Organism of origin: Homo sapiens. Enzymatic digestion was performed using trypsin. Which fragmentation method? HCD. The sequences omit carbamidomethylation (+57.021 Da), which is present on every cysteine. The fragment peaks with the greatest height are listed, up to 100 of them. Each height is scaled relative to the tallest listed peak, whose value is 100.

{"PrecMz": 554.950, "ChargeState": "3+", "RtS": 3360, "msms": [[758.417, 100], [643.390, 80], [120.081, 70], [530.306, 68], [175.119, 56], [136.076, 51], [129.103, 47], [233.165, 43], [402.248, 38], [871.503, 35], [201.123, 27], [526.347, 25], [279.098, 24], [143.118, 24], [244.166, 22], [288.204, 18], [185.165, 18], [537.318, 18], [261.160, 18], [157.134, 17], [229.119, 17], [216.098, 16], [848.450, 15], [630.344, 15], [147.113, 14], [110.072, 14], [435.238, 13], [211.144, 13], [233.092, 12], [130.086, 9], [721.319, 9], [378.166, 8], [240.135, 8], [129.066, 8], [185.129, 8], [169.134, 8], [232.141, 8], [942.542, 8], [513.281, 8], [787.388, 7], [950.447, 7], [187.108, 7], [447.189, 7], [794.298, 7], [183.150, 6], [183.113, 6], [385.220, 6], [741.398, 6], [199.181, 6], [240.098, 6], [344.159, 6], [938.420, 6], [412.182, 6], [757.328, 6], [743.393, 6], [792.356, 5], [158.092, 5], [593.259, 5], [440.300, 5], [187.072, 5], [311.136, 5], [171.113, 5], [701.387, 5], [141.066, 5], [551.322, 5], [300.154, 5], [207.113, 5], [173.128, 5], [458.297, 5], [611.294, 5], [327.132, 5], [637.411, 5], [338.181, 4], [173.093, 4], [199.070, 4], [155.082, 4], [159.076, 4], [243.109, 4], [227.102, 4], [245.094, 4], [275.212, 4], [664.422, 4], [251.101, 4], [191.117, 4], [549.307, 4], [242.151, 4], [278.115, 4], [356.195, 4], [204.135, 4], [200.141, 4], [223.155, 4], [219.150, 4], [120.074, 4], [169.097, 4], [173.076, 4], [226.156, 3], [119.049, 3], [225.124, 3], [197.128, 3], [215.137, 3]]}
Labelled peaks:
mz,ion
175.119,y1
288.204,y2
402.248,y3
530.306,y4
643.390,y5
758.417,y6
871.503,y7
942.542,y8
279.098,b2
378.166,b3
593.259,b5
721.319,b6
792.356,b7
158.092,y1-NH3
385.220,y3-NH3
513.281,y4-NH3
741.398,y6-NH3
447.189,b4-H2O
251.101,a2
157.134,internal AL-CO
169.097,internal VS-H2O
185.129,internal AL
187.108,internal VS
201.123,internal LD-CO
216.098,internal SQ
229.119,internal LD
242.151,internal LQ
243.109,internal QN
300.154,internal ALD
344.159,internal SQQ
356.195,internal LQN
136.076,imm. Y
Putative peptide: YN(deam)VSQQALDLQNLR (very high, 99%)
Modifications: deamidation on N2 | Chemical formula: C71H115N21O25 | Theoretical neutral mass: 1661.8373 Da | Explained intensity: 51% | Bonds covered: 11 of 13 | Measured neutral mass: 1661.828 Da | Stretches of unproven order: Y1-N2, S4-Q5